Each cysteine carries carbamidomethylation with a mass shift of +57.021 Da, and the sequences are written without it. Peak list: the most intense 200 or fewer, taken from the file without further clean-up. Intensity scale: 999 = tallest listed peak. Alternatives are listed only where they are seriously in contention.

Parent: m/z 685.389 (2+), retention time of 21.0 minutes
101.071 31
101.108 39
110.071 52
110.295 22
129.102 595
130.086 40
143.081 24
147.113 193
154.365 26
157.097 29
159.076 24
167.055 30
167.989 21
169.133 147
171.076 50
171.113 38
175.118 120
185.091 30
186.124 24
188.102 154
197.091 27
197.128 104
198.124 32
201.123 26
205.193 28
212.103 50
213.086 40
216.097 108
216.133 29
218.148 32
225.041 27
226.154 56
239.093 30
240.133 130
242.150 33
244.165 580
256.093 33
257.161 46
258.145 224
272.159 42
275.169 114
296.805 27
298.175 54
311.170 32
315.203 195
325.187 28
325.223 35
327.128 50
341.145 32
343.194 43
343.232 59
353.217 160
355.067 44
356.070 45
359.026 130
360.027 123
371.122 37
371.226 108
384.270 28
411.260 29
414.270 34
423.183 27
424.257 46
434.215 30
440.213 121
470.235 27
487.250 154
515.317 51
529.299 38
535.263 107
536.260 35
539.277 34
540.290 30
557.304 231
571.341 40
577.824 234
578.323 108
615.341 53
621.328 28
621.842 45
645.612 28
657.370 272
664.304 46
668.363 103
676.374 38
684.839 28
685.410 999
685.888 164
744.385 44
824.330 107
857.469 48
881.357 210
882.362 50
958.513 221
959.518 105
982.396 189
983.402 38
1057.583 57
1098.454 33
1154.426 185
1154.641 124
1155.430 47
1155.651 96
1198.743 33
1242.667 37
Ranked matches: {"KSPVTLEKPDQK": "firm"}
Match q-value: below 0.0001; Protein's organism: Mytilus edulis; Precursor neutral mass: 1368.763 Da
Peak labels:
* 101.071 = imm Q
* 101.108 = a1+
* 129.102 = y1-H2O+
* 130.086 = y1-NH3+
* 147.113 = y1+
* 198.124 = b2-H2O+
* 216.133 = b2+
* 257.161 = y2-H2O+
* 258.145 = y2-NH3+
* 275.169 = y2+
* 298.175 = internal-PVT
* 341.145 = internal-PDQ
* 353.217 = internal-LEK-H2O
* 371.226 = internal-LEK
* 411.260 = internal-PVTL
* 487.250 = y4+
* 529.299 = y9++
* 577.824 = y10++
* 578.323 = y10++ isotope
* 615.341 = y5+
* 621.328 = y11++
* 676.374 = precursor-H2O++
* 744.385 = y6+
* 857.469 = y7+
* 958.513 = y8+
* 959.518 = y8+ isotope
* 1057.583 = y9+
* 1154.641 = y10+
* 1155.651 = y10+ isotope

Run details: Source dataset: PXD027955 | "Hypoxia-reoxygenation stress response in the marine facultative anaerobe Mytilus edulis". Organism: Mytilus edulis. Conditions of this sample: material: digestive gland mitochondria; extract: phosphoprotein enrichment; treatment: hypoxia-reoxygenation (10 min anoxia, 15 min reoxygenation). Proteolytic enzyme: trypsin. Spectra from Q Exactive.